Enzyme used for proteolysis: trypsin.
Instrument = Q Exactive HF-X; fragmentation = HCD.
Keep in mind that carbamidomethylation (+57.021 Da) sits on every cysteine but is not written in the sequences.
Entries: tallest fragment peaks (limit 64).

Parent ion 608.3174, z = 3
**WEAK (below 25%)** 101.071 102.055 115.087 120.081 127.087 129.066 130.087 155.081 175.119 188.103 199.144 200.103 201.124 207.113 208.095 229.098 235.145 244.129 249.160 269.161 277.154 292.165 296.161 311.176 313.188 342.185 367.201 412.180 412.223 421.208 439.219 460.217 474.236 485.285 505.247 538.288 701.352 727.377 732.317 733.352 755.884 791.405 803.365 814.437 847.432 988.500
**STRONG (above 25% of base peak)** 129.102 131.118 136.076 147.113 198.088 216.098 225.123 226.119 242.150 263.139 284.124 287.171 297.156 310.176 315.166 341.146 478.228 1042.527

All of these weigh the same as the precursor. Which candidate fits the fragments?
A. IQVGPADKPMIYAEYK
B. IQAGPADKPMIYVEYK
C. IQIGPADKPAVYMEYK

Candidate B. b and y ions matched: 5 for A, 11 for B and 5 for C.

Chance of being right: 0.99
Peak labels:
101.071,Q immonium
102.055,E immonium
129.102,y1-H2O
130.087,y1-NH3
136.076,Y immonium
147.113,y1
225.123,b2-NH3
226.119,internal-AGP
242.150,b2
284.124,internal-PAD
292.165,y2-H2O
296.161,b3-NH3
297.156,internal-AGPA
310.176,y2
313.188,b3
315.166,internal-ADK
341.146,internal-GPAD
342.185,internal-PMI
421.208,y3-H2O
439.219,y3
505.247,internal-PMIY
701.352,y5
727.377,y12++
755.884,y13++
791.405,y14++
814.437,y6
1042.527,y8